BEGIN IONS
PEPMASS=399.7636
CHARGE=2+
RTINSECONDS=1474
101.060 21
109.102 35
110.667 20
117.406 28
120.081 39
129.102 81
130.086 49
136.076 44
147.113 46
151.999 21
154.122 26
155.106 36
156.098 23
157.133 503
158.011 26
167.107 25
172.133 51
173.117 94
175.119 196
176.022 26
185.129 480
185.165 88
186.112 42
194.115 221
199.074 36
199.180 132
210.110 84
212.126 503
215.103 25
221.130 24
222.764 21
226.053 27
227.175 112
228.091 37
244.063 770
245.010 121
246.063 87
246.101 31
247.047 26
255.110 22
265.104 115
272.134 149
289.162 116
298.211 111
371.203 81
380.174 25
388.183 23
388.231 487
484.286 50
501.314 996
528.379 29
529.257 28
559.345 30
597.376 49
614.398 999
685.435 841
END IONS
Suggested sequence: IAILVNR
Estimated confidence: near certain, 99%
PTMs: none
Elemental formula: C36H67N11O9
Theoretical neutral mass: 797.5123 Da
Protein match: Membrane protein (CD630_13770, Q18BP9)
Species: Clostridioides difficile
Labelled peaks: 157.133: a2, 175.119: y1, 185.129: b2, 199.180: IL-28 internal, 227.175: IL internal, 272.134: y2-17, 289.162: y2, 298.211: b3, 371.203: y3-17, 388.231: y3, 484.286: y4-17, 501.314: y4, 597.376: y5-17, 614.398: y5, 685.435: y6

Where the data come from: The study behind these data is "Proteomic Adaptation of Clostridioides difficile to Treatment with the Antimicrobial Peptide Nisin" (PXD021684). The sample analysed here came from Clostridioides difficile 630. Experimental condition: strain: 630Δerm; genotype: wild type; material: cells; medium: brain heart infusion; treatment: none (control, before nisin); time: 0 min; extract: membrane fraction; method: Q Exactive, top10 DDA. Digested with trypsin. Fragmentation method: HCD.